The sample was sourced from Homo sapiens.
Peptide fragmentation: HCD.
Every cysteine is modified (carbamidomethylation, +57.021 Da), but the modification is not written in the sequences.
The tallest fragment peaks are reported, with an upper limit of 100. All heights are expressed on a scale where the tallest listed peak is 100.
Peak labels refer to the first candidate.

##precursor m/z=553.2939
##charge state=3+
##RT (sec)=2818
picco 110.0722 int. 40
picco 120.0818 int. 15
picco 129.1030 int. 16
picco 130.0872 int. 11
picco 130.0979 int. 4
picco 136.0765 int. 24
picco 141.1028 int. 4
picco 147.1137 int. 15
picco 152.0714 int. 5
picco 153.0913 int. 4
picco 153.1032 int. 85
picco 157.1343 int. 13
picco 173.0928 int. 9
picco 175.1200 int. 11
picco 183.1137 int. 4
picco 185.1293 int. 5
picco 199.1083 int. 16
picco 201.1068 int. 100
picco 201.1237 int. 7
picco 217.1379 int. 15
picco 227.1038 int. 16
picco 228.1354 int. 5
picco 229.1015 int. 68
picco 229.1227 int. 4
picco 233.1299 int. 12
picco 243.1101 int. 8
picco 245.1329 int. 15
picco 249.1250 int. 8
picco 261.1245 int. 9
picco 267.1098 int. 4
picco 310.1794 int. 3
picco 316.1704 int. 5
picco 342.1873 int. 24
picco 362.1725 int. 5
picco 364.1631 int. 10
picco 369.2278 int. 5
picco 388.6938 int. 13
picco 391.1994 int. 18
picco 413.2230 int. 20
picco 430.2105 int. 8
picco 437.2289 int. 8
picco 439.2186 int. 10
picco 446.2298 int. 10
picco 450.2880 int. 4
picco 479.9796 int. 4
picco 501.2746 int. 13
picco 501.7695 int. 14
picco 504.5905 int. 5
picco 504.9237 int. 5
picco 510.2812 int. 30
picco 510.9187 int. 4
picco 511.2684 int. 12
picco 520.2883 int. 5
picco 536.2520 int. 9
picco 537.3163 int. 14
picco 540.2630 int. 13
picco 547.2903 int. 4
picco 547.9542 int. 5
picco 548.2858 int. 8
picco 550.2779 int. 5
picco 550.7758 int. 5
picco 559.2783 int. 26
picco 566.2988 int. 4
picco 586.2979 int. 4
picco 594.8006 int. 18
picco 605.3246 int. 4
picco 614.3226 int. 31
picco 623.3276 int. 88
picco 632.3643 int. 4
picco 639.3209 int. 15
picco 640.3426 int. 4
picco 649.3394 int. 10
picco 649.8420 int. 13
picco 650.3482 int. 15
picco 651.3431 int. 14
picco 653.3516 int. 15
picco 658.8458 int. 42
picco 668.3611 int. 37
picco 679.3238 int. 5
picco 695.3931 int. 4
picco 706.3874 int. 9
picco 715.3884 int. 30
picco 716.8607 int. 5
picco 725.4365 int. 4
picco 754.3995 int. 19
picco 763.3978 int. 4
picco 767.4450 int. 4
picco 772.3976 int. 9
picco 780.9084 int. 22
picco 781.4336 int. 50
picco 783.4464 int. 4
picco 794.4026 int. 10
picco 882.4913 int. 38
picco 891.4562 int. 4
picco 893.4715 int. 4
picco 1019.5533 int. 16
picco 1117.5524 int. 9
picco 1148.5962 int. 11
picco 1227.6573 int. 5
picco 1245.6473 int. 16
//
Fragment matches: [(147.1137, "y_1 +K"), (450.2880, "y_3 +FR"), (537.3163, "y_4 +S"), (668.3611, "y_5 +M"), (882.4913, "y_7 +TL"), (1019.5533, "y_8 +H"), (1148.5962, "y_9 +E"), (1245.6473, "y_10 +P"), (623.3276, "y_10(2+)"), (658.8458, "y_11(2+) +A"), (715.3884, "y_12(2+) +L"), (780.9084, "y_13(2+) +M"), (229.1015, "b_2 +PM"), (342.1873, "b_3 +L"), (413.2230, "b_4 +A"), (510.2812, "b_5 +P"), (639.3209, "b_6 +E"), (388.6938, "b_7(2+) +H"), (439.2186, "b_8(2+) +T"), (129.1030, "y_1-18"), (130.0872, "y_1-17"), (520.2883, "y_4-17"), (650.3482, "y_5-18"), (501.2746, "y_8-18(2+)"), (501.7695, "y_8-17(2+)"), (614.3226, "y_10-18(2+)"), (649.8420, "y_11-18(2+)"), (706.3874, "y_12-18(2+)"), (772.3976, "y_13-17(2+)"), (430.2105, "b_8-18(2+)"), (201.1068, "a_2"), (547.2903, "precursor-18(3+)"), (157.1343, "internal LA-28"), (185.1293, "internal LA"), (199.1083, "internal PE-28"), (217.1379, "internal ML-28"), (227.1038, "internal PE"), (245.1329, "internal ML"), (267.1098, "internal EH"), (316.1704, "internal MLA"), (364.1631, "internal PEH"), (110.0722, "imm. H"), (120.0818, "imm. F")]
Top candidate: PMLAPEHTLMSFRK 99%
PTMs: none; Chemical formula: C74H120N20O19S2; Bonds covered: 12 of 13; Protein: Glycerophosphodiester phosphodiesterase domain-containing protein 5 (GDPD5, Q8WTR4); Residues: 237-250; Precursor neutral mass: 1656.860 Da